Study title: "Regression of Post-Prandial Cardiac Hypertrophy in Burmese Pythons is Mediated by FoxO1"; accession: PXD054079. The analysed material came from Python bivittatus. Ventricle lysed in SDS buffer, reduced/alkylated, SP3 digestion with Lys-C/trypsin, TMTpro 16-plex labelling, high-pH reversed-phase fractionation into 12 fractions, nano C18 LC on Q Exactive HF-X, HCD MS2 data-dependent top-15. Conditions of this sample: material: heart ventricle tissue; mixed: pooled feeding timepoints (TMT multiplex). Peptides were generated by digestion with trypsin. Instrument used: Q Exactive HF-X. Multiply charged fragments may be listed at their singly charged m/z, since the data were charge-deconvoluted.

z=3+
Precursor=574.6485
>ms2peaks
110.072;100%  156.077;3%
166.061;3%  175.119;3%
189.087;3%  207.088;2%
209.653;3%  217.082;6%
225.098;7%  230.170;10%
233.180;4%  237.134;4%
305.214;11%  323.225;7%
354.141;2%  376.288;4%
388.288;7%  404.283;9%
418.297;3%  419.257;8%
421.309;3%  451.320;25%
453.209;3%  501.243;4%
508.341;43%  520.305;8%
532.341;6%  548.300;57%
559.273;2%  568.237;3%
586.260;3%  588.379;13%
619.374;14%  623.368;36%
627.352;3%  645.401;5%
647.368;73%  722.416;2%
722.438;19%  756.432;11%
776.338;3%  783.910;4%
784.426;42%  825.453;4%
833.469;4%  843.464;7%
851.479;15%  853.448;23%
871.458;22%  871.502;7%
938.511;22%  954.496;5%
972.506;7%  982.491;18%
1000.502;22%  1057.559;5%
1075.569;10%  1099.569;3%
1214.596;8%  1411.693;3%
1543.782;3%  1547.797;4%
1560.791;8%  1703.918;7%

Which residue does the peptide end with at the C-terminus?
Lysine, written K.

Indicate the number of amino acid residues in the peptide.
10 residues in total.

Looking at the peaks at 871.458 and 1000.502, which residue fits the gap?
Gap 129.044: glutamate (E), residue mass 129.043.

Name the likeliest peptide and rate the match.
1. [TMTpro]-NEVHSEVDGK[TMTpro] - 99%

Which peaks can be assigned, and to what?
110.072 -> imm H, 189.087 -> internal SE-CO, 207.088 -> internal HS-H2O, 217.082 -> internal SE, 225.098 -> internal HS, 237.134 -> internal VH, 305.214 -> whole tag, 354.141 -> internal HSE, 419.257 -> b1, 451.320 -> y1, 453.209 -> internal EVHS, 508.341 -> y2, 520.305 -> a2, 548.300 -> b2, 619.374 -> a3, 623.368 -> y3, 647.368 -> b3, 722.438 -> y4, 756.432 -> a4, 784.426 -> b4, 833.469 -> y5-H2O, 843.464 -> a5, 851.479 -> y5, 853.448 -> b5-H2O, 871.458 -> b5, 938.511 -> y6, 972.506 -> a6, 982.491 -> b6-H2O, 1000.502 -> b6, 1057.559 -> y7-H2O, 1075.569 -> y7, 1099.569 -> b7, 1214.596 -> b8

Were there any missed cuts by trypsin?
It has none.

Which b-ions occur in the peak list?
b1, b2, b3, b4, b5, b6, b7 and b8.

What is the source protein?
Lipopolysaccharide-responsive and beige-like anchor protein (LOC103056291, A0A9F2REL4), residues 685 to 694.